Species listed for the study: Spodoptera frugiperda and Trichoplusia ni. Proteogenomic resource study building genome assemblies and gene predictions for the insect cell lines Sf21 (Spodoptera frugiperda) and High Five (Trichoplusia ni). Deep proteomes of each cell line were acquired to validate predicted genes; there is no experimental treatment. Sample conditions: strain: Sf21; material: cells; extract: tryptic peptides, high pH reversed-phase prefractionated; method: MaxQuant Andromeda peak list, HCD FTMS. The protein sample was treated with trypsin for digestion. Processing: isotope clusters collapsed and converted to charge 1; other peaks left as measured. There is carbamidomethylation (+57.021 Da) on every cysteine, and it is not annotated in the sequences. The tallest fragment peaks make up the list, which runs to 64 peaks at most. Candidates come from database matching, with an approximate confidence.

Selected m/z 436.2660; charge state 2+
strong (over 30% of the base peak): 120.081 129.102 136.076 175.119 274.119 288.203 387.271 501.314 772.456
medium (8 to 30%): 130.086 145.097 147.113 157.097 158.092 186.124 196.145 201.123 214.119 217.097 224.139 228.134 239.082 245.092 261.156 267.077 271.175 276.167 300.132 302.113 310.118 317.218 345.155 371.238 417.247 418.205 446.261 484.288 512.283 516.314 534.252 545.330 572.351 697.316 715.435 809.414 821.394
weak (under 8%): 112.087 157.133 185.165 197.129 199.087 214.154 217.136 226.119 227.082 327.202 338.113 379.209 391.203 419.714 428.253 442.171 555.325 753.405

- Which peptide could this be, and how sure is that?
  VGGLVEGIK
Posterior probability: 0.99
Competing matches: none close

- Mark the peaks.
  - 147.113: y1
- 317.218: y3
- 446.261: y4
- 545.330: y5
- 715.435: y7
- 772.456: y8
- 157.097: b2
- 214.119: b3
- 327.202: b4
- 130.086: y1-NH3
- 428.253: y4-H2O
- 129.102: a2
- 186.124: a3
- 228.134: int(GGL)

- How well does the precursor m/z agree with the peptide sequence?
  The calculated m/z is 436.2660, so the error is 0.0 ppm.

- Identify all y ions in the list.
  y1, y3, y4, y5, y7 and y8.